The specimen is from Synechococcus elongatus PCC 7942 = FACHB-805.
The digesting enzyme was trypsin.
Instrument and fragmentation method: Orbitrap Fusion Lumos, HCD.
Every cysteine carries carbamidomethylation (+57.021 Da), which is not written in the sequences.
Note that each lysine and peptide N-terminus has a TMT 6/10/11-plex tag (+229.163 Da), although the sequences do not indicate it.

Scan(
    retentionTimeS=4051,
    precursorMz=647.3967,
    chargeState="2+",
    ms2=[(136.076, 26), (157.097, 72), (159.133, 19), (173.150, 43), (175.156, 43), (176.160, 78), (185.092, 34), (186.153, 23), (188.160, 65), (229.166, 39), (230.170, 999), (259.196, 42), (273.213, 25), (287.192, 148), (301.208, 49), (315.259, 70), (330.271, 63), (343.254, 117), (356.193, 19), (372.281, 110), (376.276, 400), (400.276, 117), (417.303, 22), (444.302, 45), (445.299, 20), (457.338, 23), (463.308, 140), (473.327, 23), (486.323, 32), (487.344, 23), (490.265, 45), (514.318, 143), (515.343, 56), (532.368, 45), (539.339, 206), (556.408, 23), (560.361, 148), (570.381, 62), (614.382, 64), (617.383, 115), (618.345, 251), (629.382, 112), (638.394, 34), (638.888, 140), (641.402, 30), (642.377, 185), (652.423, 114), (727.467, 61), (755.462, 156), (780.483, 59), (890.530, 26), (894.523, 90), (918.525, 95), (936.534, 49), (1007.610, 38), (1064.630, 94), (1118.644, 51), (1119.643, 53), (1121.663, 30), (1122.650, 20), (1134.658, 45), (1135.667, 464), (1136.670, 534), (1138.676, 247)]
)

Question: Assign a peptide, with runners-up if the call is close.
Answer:
  GLNQLYK [very likely]

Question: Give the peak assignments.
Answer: 136.076 is Imm-Y, 230.170 is tag ion, 259.196 is a1, 287.192 is b1, 356.193 is int(LNQ), 372.281 is a2, 376.276 is y1, 400.276 is b2, 486.323 is a3, 514.318 is b3, 539.339 is y2, 614.382 is a4, 638.394 is p-H2O++, 638.888 is p-NH3++, 642.377 is b4, 652.423 is y3, 727.467 is a5, 755.462 is b5, 780.483 is y4, 890.530 is a6, 894.523 is y5, 918.525 is b6, 1007.610 is y6

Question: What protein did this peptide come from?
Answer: Extracellular solute-binding protein, family 3 (Synpcc7942_0246, Q31RP1), residues 342 to 348.